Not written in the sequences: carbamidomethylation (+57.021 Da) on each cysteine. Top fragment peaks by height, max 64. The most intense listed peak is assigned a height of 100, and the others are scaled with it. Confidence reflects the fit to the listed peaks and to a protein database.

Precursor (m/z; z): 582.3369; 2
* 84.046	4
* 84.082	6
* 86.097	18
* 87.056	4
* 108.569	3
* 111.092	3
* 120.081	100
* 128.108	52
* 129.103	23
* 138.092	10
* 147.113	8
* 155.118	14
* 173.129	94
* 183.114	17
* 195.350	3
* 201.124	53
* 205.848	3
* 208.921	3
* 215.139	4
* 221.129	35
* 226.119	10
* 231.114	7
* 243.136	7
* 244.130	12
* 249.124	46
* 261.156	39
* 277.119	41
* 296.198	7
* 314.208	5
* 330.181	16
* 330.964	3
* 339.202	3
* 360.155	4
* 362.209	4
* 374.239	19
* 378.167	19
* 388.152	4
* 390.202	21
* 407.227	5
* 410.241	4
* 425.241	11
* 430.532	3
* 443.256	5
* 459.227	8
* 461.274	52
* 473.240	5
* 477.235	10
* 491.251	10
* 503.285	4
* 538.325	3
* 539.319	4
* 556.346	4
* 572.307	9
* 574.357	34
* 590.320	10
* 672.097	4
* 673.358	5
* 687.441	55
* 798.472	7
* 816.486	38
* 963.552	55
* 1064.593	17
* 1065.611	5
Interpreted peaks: 147.113 y1+ +K; 261.156 y2+ +N; 374.239 y3+ +L; 461.274 y4+ +S; 574.357 y5+ +L; 687.441 y6+ +L; 816.486 y7+ +E; 963.552 y8+ +F; 1064.593 y9+ +T; 201.124 b2+ +VT; 477.235 b4+ +FE; 590.320 b5+ +L; 129.103 y1-H2O+; 244.130 y2-NH3+; 556.346 y5-H2O+; 798.472 y7-H2O+; 183.114 b2-H2O+; 330.181 b3-H2O+; 459.227 b4-H2O+; 572.307 b5-H2O+; 173.129 a2+; 215.139 internal EL-CO; 221.129 internal TF-CO; 231.114 internal TF-H2O; 243.136 internal EL; 249.124 internal TF; 277.119 internal FE; 296.198 internal LLS-H2O; 314.208 internal LLS; 360.155 internal TFE-H2O; 378.167 internal TFE; 390.202 internal FEL; 491.251 internal TFEL; 503.285 internal FELL; 84.046 imm. E-H2O; 84.082 imm. K-NH3; 86.097 imm. L/I; 87.056 imm. N; 120.081 imm. F
Plausible peptides:
* VTFELLSLNK - confident
Modified residues: none
Formula: C54H90N12O16
Theoretical neutral mass: 1162.6598 Da
Mass error: -0.5 ppm
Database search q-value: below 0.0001
Protein match: Tim44-like domain-containing protein (FUG_LOCUS251709, A0A2H3H7L6)
Residues the ladder does not order: none

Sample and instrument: The sample was obtained from Fusarium graminearum. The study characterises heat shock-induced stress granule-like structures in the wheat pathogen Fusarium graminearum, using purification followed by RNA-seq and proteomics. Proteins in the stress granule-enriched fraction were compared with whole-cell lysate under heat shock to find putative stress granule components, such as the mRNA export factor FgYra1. Recorded for this sample: extract: stress granule-enriched fraction. The digesting enzyme was trypsin. Note that the instrument was Q Exactive.